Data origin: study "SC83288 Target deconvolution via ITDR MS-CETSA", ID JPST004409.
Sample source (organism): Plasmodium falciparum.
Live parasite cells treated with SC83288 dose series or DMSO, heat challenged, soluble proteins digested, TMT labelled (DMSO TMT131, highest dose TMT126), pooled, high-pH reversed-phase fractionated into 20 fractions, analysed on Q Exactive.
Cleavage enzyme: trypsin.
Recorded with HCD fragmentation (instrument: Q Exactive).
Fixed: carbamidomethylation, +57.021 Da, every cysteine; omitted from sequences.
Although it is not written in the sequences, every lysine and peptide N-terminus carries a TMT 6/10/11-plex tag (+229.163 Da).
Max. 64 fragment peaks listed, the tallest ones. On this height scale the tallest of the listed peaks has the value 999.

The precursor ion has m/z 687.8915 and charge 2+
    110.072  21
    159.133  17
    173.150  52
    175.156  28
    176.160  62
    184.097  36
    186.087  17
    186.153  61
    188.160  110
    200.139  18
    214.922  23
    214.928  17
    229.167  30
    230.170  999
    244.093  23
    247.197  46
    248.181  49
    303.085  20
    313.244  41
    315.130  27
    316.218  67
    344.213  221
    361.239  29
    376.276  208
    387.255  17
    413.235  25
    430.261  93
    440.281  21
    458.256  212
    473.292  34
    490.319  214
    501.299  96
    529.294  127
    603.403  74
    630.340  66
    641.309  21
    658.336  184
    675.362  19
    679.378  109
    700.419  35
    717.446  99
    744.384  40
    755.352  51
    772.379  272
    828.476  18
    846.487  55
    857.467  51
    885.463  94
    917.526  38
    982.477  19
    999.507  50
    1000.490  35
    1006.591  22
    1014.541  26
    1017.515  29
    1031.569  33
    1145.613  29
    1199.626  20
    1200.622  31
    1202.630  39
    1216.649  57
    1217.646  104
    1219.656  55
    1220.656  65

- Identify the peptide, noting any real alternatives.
  1. NNAENINK (99%)

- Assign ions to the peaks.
  230.170 = intact tag; 772.379 = b5; 344.213 = b1; 490.319 = y2; 458.256 = b2; 376.276 = y1; 658.336 = b4; 529.294 = b3; 679.378 = p-NH3++; 717.446 = y4; 501.299 = a3; 885.463 = b6; 430.261 = a2; 603.403 = y3; 316.218 = a1; 630.340 = a4; 846.487 = y5; 857.467 = a6; 755.352 = b5-NH3; 999.507 = b7; 744.384 = a5; 917.526 = y6; 700.419 = y4-NH3; 473.292 = y2-NH3; 1031.569 = y7; 315.130 = int NAE; 1014.541 = y7-NH3; 244.093 = int EN; 641.309 = b4-NH3; 982.477 = b7-NH3; 828.476 = y5-H2O; 186.087 = int NA